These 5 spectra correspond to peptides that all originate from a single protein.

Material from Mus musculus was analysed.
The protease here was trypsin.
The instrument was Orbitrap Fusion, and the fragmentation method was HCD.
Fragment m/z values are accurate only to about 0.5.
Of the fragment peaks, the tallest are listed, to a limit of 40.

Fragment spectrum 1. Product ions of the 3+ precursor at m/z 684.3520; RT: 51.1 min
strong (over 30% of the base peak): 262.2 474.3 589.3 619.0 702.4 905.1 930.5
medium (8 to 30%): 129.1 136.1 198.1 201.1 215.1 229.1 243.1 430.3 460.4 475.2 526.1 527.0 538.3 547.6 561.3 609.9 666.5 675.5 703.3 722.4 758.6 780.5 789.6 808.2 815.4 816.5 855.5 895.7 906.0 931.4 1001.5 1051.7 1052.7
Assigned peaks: 262.2 -> y2 +SR, 474.3 -> y4 +PD, 589.3 -> y5 +D, 702.4 -> y6 +L, 815.4 -> y7 +I, 930.5 -> y8 +D, 1001.5 -> y9 +A, 855.5 -> y15++, 905.1 -> y16++ +V, 243.1 -> b2 +EI, 722.4 -> b6, 526.1 -> b9++ +KSL, 561.3 -> b10++ +A, 619.0 -> b11++ +D, 675.5 -> b12++ +I, 789.6 -> b14++ +LD, 895.7 -> b16++ +PD, 609.9 -> b11-H2O++, 666.5 -> b12-H2O++, 780.5 -> b14-H2O++, 215.1 -> a2, 475.2 -> y4 iso1, 703.3 -> y6 iso1, 816.5 -> y7 iso1, 931.4 -> y8 iso1
Call: EIVHQDKSLADILDPDSR (0.99)

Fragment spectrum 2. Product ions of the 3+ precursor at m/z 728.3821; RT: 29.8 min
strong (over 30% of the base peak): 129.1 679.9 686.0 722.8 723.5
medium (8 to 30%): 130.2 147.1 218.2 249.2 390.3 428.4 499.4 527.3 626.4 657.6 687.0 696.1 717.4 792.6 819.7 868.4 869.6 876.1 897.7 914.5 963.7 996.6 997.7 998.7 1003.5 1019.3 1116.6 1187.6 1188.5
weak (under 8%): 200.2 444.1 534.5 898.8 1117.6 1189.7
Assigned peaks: 147.1 -> y1 +K, 390.3 -> y3 +QD, 527.3 -> y4 +H, 868.4 -> y7 +EIV, 996.6 -> y8 +K, 534.5 -> y9++ +A, 819.7 -> y14++, 876.1 -> y15++ +I, 1003.5 -> b9, 1116.6 -> b10 +L, 1187.6 -> b11 +A, 897.7 -> b16++, 1019.3 -> b18++ +QD, 679.9 -> b18+++, 129.1 -> y1-H2O, 914.5 -> b8-H2O, 626.4 -> y5 or y11++, 869.6 -> y7 iso1, 1117.6 -> b10 iso1, 1188.5 -> b11 iso1
Call: TSEDIRTEALAKEIVHQDK (0.99)

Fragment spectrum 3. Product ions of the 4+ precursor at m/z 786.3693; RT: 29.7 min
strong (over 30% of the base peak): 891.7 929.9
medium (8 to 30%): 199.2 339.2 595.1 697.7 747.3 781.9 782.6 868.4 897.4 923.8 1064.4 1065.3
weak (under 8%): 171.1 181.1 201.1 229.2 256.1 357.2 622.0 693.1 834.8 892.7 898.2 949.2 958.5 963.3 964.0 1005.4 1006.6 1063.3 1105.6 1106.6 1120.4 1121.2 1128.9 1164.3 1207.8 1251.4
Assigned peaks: 958.5 -> y8, 1105.6 -> y9 +F, 622.0 -> y10++ +H, 891.7 -> y16++, 595.1 -> y16+++, 949.2 -> y17++ +D, 1006.6 -> y18++ +D, 1063.3 -> y19++ +L, 1164.3 -> y21++ +SD, 1207.8 -> y22++ +S, 1251.4 -> y23++ +S, 868.4 -> y24+++ +T, 897.4 -> y25+++ +S, 929.9 -> y26+++ +P, 963.3 -> y27+++ +T, 256.1 -> b3 +TGP, 357.2 -> b4 +T, 339.2 -> b4-H2O, 781.9 -> p-H2O++++, 1106.6 -> y9 iso1
Call: TGPTPSTSSSDLDDPKAGSVHFSESTEHLR (0.98)

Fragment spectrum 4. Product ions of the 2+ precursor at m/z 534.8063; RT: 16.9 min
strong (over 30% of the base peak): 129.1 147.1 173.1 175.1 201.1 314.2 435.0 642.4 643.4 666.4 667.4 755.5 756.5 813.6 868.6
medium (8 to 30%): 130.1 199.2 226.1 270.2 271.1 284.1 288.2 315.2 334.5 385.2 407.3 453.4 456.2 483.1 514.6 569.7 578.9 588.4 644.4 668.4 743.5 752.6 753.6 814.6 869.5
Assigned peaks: 147.1 -> y1 +K, 284.1 -> y2 +H, 385.2 -> y3 +T, 642.4 -> y6 +GSL, 755.5 -> y7 +I, 868.6 -> y8 +L, 435.0 -> y8++, 201.1 -> b2 +AE, 314.2 -> b3 +L, 129.1 -> y1-H2O, 666.4 -> b7-H2O, 173.1 -> a2, 643.4 -> y6 iso1, 756.5 -> y7 iso1, 869.5 -> y8 iso1
Call: AELIGSLTHK (0.99)

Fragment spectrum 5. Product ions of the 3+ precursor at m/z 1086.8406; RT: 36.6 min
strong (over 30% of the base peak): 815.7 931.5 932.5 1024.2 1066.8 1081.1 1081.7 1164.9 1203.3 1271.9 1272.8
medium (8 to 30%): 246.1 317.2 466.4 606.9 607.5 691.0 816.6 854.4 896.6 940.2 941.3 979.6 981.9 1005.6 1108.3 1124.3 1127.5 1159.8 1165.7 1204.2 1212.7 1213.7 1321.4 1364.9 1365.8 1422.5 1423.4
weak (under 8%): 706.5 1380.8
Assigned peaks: 706.5 -> y7, 931.5 -> y9 +PQ, 466.4 -> y9++, 1212.7 -> y12 +PAL, 606.9 -> y12++, 1380.8 -> y14 +PA, 691.0 -> y14++, 1066.8 -> y20++, 1124.3 -> y21++ +D, 1159.8 -> y22++ +A, 1203.3 -> y23++ +S, 1271.9 -> y24++ +H, 1321.4 -> y25++ +V, 1364.9 -> y26++ +S, 1422.5 -> y27++ +D, 981.9 -> y28+++ +V, 1005.6 -> y29+++ +A, 246.1 -> b2 +MN, 317.2 -> b3 +A, 854.4 -> b8, 1127.5 -> b11 +SAD, 896.6 -> b16++, 940.2 -> b17++ +S, 1024.2 -> b19++ +PA, 1108.3 -> b21++ +PA, 1164.9 -> b22++ +L, 979.6 -> b18-H2O++, 1081.1 -> p-H2O+++, 932.5 -> y9 iso1, 1213.7 -> y12 iso1
Call: MNAVDSVHSADSRYEESPAPALPQTSGASQR (0.99)

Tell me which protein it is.
Protein Shroom3 (Shroom3, Q9QXN0).